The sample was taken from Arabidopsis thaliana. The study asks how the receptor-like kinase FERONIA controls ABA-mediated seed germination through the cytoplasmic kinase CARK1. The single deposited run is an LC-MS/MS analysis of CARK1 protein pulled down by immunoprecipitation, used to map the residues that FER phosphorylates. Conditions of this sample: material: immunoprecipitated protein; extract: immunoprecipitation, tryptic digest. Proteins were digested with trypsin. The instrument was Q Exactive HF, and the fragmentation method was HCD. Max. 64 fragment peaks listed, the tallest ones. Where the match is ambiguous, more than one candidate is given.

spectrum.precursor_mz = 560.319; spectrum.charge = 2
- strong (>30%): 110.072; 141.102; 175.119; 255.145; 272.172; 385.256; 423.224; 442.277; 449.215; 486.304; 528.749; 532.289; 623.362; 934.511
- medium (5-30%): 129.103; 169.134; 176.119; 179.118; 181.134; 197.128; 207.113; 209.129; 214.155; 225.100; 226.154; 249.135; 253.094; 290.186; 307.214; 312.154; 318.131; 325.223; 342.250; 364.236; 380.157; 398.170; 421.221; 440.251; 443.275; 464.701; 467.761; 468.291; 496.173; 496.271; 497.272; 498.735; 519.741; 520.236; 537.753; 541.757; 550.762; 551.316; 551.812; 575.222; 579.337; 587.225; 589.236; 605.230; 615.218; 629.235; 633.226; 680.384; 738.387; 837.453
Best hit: [+57.0215]-KPVDHTLPR
Estimated probability: 55%
Close rivals: K[+57.0215]PVDHTLPR (prob. 30%)
Measured neutral mass: 1118.623 Da
Peak identities, taking the likeliest candidate:
mz,ion
486.304,y4
272.172,y2
934.511,y8
623.362,y5
110.072,imm H
449.215,PVDH internal
255.145,y2-NH3
385.256,y3
175.119,y1
312.154,PVD internal
467.761,y8++
738.387,y6
837.453,y7
497.272,b4
468.291,y4-H2O
551.316,parent-H2O++
364.236,b3-H2O